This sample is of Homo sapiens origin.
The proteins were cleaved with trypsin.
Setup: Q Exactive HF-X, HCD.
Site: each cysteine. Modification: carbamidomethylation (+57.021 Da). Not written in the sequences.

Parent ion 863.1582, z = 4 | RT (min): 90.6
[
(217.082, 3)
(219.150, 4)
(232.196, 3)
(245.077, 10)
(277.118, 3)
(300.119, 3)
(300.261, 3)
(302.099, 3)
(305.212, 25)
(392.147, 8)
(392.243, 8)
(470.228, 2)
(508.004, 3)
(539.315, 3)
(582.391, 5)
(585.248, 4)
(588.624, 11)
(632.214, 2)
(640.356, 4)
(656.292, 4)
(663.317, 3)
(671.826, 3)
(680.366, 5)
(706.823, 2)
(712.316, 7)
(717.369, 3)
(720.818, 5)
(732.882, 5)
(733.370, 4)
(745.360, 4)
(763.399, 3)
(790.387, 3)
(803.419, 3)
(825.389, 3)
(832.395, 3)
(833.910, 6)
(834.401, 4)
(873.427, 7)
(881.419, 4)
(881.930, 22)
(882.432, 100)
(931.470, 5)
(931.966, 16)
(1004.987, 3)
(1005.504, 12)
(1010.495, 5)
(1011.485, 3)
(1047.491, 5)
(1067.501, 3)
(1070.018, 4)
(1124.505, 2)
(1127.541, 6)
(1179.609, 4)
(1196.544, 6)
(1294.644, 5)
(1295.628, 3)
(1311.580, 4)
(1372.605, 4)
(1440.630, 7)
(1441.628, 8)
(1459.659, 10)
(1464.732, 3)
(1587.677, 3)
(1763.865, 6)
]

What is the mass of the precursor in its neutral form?
Take the m/z, subtract 1.00728, multiply what remains by 4, and you get 3448.604 Da.

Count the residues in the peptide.
Length: 31 residues.

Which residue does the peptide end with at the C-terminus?
K (lysine).

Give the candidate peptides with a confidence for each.
VK(+4.03)AS(+79.97)PITNDGEDEFVPSDGLDK(+4.03)DEYTFSPGK(+4.03) (confidence 0.99)

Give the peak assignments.
y3 305.21 | y4 392.24 | y5 539.32 | y6 640.36 | y7 803.42 | y9 1047.49 | y10 1179.61 | y11 1294.64 | y13 1464.73 | y13 2+ 732.88 | y14 2+ 790.39 | y15 2+ 833.91 | y16 1763.87 | y16 2+ 882.43 | y16 3+ 588.62 | y17 2+ 931.97 | y18 2+ 1005.50 | y19 2+ 1070.02 | y20 2+ 1127.54 | b2 232.20 | b4 470.23 | b6 680.37 | b9 1010.50 | b10 1067.50 | b11 1196.54 | b12 1311.58 | b12 2+ 656.29 | b13 1440.63 | b13 2+ 720.82 | b14 1587.68 | y15-NH3 2+ 825.39 | y16-H2O 2+ 873.43 | b6-H3PO4 582.39 | b7-H2O 763.40 | b13-H3PO4 2+ 671.83 | b14-H3PO4 2+ 745.36 | internal ED-CO 217.08 | internal ED 245.08 | internal EF 277.12 | internal PSD 300.12 | internal DGE 302.10 | internal DEF 392.15 | internal PSDGLD 585.25 | b13 isotope 1441.63

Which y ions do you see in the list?
y3, y4, y5, y6, y7, y9, y10, y11, y13, y14, y15, y16, y17, y18, y19 and y20.

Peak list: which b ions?
b2, b4, b6, b9, b10, b11, b12, b13 and b14.

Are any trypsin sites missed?
Zero missed sites.